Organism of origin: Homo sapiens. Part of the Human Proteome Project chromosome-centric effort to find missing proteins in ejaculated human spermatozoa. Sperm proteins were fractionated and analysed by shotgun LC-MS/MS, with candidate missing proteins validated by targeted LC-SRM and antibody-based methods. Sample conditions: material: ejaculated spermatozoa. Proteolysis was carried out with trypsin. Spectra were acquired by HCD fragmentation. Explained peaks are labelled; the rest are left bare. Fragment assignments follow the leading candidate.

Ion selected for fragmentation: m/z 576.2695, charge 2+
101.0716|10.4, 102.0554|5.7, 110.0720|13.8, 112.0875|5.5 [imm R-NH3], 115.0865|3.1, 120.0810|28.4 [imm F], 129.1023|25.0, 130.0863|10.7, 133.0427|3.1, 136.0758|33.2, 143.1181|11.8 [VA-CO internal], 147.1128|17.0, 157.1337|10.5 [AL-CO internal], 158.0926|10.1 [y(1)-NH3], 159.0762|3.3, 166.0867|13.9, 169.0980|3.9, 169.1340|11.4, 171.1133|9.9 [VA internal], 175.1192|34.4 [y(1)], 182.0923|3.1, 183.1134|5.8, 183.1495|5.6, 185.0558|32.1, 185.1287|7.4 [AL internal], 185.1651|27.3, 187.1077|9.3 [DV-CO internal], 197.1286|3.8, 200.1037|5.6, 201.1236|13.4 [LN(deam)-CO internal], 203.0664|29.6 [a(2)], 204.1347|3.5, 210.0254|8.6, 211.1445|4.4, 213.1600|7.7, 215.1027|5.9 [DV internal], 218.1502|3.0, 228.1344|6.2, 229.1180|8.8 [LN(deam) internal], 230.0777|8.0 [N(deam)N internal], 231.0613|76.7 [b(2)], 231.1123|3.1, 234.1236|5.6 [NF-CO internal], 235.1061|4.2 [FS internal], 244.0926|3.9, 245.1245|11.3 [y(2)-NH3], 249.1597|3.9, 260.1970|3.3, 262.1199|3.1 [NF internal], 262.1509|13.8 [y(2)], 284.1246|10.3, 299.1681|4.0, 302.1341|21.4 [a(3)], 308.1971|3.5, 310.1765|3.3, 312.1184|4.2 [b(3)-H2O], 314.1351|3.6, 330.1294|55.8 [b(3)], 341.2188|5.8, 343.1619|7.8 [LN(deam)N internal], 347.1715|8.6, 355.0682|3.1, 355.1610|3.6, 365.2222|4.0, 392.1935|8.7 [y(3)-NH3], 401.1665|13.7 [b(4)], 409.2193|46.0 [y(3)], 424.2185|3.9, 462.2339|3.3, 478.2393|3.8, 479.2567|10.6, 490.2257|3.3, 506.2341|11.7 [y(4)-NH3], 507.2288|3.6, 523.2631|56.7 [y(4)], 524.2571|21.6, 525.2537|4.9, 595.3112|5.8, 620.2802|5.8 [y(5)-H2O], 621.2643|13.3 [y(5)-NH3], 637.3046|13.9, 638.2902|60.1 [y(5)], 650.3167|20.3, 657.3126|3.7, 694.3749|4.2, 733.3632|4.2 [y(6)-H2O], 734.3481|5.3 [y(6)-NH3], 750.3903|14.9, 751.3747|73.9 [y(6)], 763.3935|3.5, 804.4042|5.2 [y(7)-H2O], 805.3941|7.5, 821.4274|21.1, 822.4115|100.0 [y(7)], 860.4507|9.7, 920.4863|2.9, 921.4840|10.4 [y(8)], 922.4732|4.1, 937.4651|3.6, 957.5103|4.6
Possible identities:
1. DDVALN(deam)NFSR, 70%
2. DDVALNN(deam)FSR, 30%
These differ only in where the modification sits.
From protein: Ferritin, mitochondrial (FTMT, Q8N4E7) | Location: 104-113